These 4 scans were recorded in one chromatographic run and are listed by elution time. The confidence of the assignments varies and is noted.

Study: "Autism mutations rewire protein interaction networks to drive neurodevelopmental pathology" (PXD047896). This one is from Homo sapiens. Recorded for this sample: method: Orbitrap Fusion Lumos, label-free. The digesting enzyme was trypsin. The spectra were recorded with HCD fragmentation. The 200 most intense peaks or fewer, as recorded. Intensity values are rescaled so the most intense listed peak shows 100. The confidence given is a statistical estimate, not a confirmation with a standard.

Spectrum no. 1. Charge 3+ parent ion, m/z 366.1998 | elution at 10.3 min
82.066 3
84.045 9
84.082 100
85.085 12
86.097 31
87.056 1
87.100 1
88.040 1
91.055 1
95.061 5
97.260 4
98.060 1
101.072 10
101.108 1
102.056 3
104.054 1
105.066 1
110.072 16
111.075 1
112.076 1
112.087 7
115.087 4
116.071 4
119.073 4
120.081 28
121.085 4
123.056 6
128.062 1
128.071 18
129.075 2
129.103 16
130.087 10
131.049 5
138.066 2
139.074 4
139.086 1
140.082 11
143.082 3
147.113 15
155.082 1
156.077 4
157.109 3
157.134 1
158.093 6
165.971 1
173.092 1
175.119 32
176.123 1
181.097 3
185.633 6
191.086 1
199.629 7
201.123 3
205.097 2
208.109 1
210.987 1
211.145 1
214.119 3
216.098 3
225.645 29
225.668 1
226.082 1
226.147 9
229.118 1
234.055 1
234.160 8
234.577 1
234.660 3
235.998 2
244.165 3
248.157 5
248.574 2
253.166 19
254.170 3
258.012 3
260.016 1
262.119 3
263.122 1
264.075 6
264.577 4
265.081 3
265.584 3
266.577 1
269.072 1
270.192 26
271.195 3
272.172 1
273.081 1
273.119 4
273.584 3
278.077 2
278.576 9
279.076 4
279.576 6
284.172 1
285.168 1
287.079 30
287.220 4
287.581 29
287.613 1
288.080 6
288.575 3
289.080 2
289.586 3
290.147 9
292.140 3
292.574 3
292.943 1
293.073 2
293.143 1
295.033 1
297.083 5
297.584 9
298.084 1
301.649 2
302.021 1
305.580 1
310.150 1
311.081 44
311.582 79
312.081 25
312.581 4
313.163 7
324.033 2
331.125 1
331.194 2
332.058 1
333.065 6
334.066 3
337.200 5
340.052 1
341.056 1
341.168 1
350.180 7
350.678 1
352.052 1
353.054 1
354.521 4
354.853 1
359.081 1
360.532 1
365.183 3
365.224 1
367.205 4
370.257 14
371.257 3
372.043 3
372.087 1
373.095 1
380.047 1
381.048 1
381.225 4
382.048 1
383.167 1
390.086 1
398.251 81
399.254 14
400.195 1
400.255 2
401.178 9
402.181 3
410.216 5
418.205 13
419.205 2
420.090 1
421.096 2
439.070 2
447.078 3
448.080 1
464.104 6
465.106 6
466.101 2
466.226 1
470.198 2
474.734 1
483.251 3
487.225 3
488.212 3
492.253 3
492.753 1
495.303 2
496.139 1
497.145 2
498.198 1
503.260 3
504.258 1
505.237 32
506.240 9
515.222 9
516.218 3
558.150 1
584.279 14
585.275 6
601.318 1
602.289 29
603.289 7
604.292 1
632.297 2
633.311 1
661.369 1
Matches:
* LRQPPSQDR (confident)
Calculated monoisotopic mass: 1095.5785 Da
Bond coverage: 8 of 8
Species: Homo sapiens
Precursor neutral mass: 1095.578 Da
Peptide ends: one end was not made by the enzyme
Peak identities:
84.045 → immonium Q-NH3
86.097 → immonium L/I
87.100 → immonium L/I M+1
88.040 → immonium D
101.072 → immonium Q
112.087 → immonium R-NH3
157.109 → y(1)-H2O+
158.093 → y(1)-NH3+
175.119 → y(1)+
176.123 → y(1)+ M+1
199.629 → b(3)++
248.157 → b(4)++
253.166 → b(2)-NH3+
254.170 → b(2)-NH3+ M+1
270.192 → b(2)+
271.195 → b(2)+ M+1
273.119 → y(2)-NH3+
290.147 → y(2)+
301.649 → y(5)++
331.125 → SQD internal
331.194 → b(6)-H2O++
341.168 → y(6)-H2O++
370.257 → a(3)+
371.257 → a(3)+ M+1
381.225 → b(3)-NH3+
398.251 → b(3)+
399.254 → b(3)+ M+1
400.195 → y(3)-H2O+
400.255 → b(3)+ M+2
401.178 → y(3)-NH3+
402.181 → y(3)-NH3+ M+1
418.205 → y(3)+
419.205 → y(3)+ M+1
483.251 → y(8)-H2O++
487.225 → y(4)-H2O+
488.212 → y(4)-NH3+
492.253 → y(8)++
492.753 → y(8)++ M+1
495.303 → b(4)+
505.237 → y(4)+
506.240 → y(4)+ M+1
584.279 → y(5)-H2O+
602.289 → y(5)+
603.289 → y(5)+ M+1
604.292 → y(5)+ M+2

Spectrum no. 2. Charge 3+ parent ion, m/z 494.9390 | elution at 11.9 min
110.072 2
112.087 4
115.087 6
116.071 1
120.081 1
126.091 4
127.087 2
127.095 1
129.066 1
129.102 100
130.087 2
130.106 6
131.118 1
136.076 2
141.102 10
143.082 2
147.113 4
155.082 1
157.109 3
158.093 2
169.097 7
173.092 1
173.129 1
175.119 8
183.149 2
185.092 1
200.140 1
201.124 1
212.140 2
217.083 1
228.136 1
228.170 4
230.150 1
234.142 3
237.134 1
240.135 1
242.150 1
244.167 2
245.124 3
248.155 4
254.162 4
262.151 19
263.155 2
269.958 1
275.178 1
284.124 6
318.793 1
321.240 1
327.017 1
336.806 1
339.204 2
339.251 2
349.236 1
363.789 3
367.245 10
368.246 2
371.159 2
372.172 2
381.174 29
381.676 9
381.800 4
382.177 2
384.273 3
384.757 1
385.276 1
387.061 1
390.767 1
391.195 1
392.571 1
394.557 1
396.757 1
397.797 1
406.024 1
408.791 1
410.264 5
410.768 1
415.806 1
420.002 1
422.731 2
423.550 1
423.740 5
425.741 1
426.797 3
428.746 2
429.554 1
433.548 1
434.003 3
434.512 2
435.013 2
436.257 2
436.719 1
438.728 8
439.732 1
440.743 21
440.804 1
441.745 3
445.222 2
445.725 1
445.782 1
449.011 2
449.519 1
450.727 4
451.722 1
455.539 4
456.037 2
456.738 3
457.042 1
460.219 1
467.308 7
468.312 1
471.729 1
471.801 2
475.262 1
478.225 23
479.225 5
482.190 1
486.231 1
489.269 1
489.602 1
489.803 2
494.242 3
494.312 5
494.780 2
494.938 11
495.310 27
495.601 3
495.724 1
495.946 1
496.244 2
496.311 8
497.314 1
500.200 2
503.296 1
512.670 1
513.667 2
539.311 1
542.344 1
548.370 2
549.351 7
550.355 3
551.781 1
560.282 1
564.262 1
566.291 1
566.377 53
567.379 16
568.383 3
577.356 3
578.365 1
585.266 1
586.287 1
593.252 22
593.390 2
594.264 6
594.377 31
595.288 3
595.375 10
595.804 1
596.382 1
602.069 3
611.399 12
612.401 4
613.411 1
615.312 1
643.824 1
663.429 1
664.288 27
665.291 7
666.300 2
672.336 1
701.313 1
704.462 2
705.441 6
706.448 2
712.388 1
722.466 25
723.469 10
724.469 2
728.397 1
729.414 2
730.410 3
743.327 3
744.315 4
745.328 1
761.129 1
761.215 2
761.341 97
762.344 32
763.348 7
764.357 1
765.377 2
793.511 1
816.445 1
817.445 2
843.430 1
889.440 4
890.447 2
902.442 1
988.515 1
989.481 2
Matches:
* RPIQVKPADSESR (confident)
Calculated monoisotopic mass: 1481.7950 Da
Bond coverage: 11 of 12
Precursor neutral mass: 1481.795 Da
Peptide ends: one end was not made by the enzyme
Peak identities:
112.087 → immonium R-NH3
141.102 → PA-CO internal
157.109 → y(1)-H2O+
158.093 → y(1)-NH3+
169.097 → PA internal
175.119 → y(1)+
200.140 → QV-CO internal
217.083 → SE internal
228.136 → QV internal
228.170 → VK internal
237.134 → b(2)-NH3+
242.150 → IQ internal
245.124 → y(2)-NH3+
248.155 → b(4)++
254.162 → b(2)+
262.151 → y(2)+
263.155 → y(2)+ M+1
284.124 → PAD internal
339.204 → PIQ internal
339.251 → a(3)+
349.236 → b(3)-H2O+
367.245 → b(3)+
368.246 → b(3)+ M+1
371.159 → PADS internal
372.172 → y(7)-H2O++
381.174 → y(7)++
381.676 → y(7)++ M+1
382.177 → y(7)++ M+2
391.195 → y(3)+
410.264 → b(7)++
410.768 → b(7)++ M+1
445.222 → y(8)++
445.725 → y(8)++ M+1
445.782 → b(8)++
460.219 → y(4)-H2O+
478.225 → y(4)+
479.225 → y(4)+ M+1
494.938 → precursor+++
500.200 → PADSE internal
503.296 → b(9)++
566.377 → a(5)+
567.379 → a(5)+ M+1
568.383 → a(5)+ M+2
593.252 → y(5)+
594.377 → b(5)+
664.288 → y(6)+
665.291 → y(6)+ M+1
666.300 → y(6)+ M+2
704.462 → b(6)-H2O+
705.441 → b(6)-NH3+
706.448 → b(6)-NH3+ M+1
722.466 → b(6)+
723.469 → b(6)+ M+1
724.469 → b(6)+ M+2
743.327 → y(7)-H2O+
744.315 → y(7)-NH3+
761.341 → y(7)+
762.344 → y(7)+ M+1
763.348 → y(7)+ M+2
764.357 → y(7)+ M+3
889.440 → y(8)+
890.447 → y(8)+ M+1

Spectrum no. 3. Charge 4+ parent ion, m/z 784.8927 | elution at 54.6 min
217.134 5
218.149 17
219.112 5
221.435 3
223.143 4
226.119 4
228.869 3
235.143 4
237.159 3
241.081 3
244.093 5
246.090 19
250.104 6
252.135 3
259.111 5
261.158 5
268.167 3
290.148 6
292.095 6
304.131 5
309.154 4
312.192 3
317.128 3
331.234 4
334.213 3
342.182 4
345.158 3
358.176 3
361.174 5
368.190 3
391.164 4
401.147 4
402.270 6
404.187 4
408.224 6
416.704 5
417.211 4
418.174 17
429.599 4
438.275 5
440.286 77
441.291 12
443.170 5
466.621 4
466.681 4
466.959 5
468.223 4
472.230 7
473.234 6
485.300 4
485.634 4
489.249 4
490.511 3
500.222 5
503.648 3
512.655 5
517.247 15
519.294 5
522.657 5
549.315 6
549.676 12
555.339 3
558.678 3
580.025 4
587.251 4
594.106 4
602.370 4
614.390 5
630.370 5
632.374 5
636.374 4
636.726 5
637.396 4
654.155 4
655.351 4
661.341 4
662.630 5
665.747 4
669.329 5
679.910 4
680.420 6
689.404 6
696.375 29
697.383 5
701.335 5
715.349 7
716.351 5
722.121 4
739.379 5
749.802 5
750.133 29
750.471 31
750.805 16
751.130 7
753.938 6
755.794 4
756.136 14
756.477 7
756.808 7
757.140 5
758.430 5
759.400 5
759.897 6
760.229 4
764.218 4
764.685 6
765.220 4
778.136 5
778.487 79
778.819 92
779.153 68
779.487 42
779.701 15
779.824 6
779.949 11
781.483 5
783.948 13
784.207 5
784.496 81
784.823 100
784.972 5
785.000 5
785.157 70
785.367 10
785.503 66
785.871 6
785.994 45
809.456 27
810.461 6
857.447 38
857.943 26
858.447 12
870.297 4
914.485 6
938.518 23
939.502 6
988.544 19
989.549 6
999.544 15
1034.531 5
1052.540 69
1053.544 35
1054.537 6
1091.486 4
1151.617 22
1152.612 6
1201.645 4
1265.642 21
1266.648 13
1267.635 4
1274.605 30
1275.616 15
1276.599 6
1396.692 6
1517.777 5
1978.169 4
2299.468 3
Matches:
* GSM(ox)VGPFQEAAFALPVSGMDKPVFTDPPVK with an M+1 precursor (possible)
Precursor neutral mass: 3135.542 Da (M+1 peak)
Peak identities:
292.095 → b(3)+
391.164 → b(4)+
440.286 → y(4)+
441.291 → y(4)+ M+1
759.400 → y(14)++
759.897 → y(14)++ M+1
857.447 → y(16)++
857.943 → y(16)++ M+1
858.447 → y(16)++ M+2
999.544 → y(9)+
1091.486 → b(11)+
1517.777 → y(14)+

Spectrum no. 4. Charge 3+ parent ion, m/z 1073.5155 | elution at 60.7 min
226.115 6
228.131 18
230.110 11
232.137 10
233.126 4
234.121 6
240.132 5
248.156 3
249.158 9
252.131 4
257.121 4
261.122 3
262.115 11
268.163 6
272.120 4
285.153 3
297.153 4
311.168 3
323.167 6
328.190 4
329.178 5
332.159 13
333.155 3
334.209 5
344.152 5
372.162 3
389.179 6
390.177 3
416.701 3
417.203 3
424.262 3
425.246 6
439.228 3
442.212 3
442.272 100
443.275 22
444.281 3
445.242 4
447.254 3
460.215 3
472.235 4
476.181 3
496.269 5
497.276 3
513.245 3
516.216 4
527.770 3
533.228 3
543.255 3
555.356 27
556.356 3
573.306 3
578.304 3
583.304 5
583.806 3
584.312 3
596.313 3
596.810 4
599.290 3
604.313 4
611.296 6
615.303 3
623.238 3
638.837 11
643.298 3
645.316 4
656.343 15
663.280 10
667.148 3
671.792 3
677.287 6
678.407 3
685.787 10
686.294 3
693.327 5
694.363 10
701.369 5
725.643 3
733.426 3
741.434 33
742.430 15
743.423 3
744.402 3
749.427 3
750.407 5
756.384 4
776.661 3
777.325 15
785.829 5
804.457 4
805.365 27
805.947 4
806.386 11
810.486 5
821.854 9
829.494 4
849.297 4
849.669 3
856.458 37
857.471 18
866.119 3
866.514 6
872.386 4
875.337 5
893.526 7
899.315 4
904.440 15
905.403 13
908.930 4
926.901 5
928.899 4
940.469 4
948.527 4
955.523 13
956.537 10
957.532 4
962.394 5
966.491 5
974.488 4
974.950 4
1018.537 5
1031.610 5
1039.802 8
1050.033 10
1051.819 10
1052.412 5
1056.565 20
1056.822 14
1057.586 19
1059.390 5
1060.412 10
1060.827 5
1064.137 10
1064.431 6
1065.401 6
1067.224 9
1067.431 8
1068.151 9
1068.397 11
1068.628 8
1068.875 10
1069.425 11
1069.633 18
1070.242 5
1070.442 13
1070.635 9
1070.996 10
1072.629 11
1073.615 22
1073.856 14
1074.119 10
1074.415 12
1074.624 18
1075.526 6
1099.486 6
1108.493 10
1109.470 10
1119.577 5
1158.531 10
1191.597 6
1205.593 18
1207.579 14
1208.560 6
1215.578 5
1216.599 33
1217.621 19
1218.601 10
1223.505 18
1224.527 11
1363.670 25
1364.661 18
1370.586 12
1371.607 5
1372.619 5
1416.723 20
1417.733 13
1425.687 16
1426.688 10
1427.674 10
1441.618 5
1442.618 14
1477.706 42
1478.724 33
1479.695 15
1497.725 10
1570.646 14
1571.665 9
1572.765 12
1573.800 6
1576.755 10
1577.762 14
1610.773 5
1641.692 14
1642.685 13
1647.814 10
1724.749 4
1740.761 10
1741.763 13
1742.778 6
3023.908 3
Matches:
* AYHSGFNQGFNFAEAVNFC(cam)TVDWLPLGR with an M+1 precursor (probable)
Calculated monoisotopic mass: 3216.4876 Da
Bond coverage: 21 of 27
Species: Homo sapiens
Precursor neutral mass: 3217.525 Da (M+1 peak)
Peak identities:
232.137 → y(2)+
234.121 → FN-CO internal
262.115 → FN internal
268.163 → PLG internal
272.120 → AEA internal
285.153 → AVN internal
328.190 → y(3)-NH3+
333.155 → QGF internal
372.162 → b(3)+
424.262 → y(4)-H2O+
425.246 → y(4)-NH3+
442.272 → y(4)+
443.275 → y(4)+ M+1
444.281 → y(4)+ M+2
516.216 → b(5)+
555.356 → y(5)+
556.356 → y(5)+ M+1
663.280 → b(6)+
677.287 → b(12)-NH3++
685.787 → b(12)++
686.294 → b(12)++ M+1
741.434 → y(6)+
777.325 → b(7)+
785.829 → b(14)++
856.458 → y(7)+
955.523 → y(8)+
962.394 → b(9)+
1056.565 → y(9)+
1109.470 → b(10)+
1216.599 → y(10)+
1223.505 → b(11)+
1363.670 → y(11)+
1370.586 → b(12)+
1371.607 → y(24)-NH3++
1441.618 → b(13)+
1442.618 → b(13)+ M+1
1477.706 → y(12)+
1570.646 → b(14)+
1576.755 → y(13)+
1577.762 → y(13)+ M+1
1641.692 → b(15)+
1642.685 → b(15)+ M+1
1647.814 → y(14)+
1740.761 → b(16)+
1741.763 → b(16)+ M+1
1742.778 → b(16)+ M+2